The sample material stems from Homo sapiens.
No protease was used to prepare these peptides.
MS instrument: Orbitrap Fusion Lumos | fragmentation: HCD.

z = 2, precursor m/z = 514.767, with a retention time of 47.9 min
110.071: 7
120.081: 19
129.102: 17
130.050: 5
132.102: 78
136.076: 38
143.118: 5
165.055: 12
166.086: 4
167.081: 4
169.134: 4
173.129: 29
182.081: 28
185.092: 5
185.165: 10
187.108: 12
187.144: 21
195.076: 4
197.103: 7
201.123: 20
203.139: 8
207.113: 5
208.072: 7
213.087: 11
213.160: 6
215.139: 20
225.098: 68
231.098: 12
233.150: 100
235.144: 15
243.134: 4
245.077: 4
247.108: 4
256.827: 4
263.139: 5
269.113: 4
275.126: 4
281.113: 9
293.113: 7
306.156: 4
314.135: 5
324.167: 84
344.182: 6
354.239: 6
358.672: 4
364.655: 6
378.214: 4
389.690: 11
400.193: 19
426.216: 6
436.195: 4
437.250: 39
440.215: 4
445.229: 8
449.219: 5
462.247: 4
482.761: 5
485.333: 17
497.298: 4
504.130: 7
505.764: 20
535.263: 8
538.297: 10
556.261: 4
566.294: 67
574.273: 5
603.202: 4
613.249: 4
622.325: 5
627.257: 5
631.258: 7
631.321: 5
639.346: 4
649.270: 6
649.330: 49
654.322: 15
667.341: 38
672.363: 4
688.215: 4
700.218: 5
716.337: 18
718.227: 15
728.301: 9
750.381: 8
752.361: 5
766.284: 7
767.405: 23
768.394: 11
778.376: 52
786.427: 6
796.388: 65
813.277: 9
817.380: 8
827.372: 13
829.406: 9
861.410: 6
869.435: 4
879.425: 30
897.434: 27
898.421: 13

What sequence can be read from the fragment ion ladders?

A neutral mass of 1027.519 Da follows from the precursor at m/z 514.767 with charge 2+.

b-ion series, N-terminus onward, starting at 1.007 (a proton):
b2 225.098: +224.091 = tentatively H + S, order unknown
b3 324.167: +99.069 = V
b4 437.250: +113.083 = L/I
b5 566.294: +129.044 = E
b6 667.341: +101.047 = T
b7 796.388: +129.047 = E
b8 897.434: +101.046 = T
The gap from the last b ion to the whole peptide (MH+, less water) is 113.08, which corresponds to L/I

The steps fix [224.091]VLETETL, where a mass stands for residues that they leave open. Any L could be I.

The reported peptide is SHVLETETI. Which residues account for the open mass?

224.091 Da is SH, whose residues add up to 224.091.
The peptide's calculated mass is 1027.519 Da.

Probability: 0.99
Peak annotations:
- 233.15: y2
- 324.17: b3
- 132.10: y1
- 225.10: b2
- 566.29: b5
- 796.39: b7
- 778.38: b7-H2O
- 649.33: b6-H2O
- 437.25: b4
- 667.34: b6
- 879.43: b8-H2O
- 897.43: b8
- 215.14: y2-H2O
- 505.76: precursor-H2O²⁺
- 231.10: int(ET)
- 768.39: a7
- 389.69: b7-H2O²⁺
- 213.09: int(ET-H2O)
- 538.30: a5
- 185.17: int(VL-CO)
- 445.23: y4-H2O
- 110.07: immonium H
- 197.10: a2
- 344.18: y3-H2O
- 213.16: int(VL)
- 786.43: y7-H2O
- 449.22: b8²⁺
- 574.27: y5-H2O
- 306.16: b3-H2O
- 440.22: b8-H2O²⁺
- 639.35: a6
- 243.13: int(LE)
- 462.25: y8-H2O²⁺
- 869.44: a8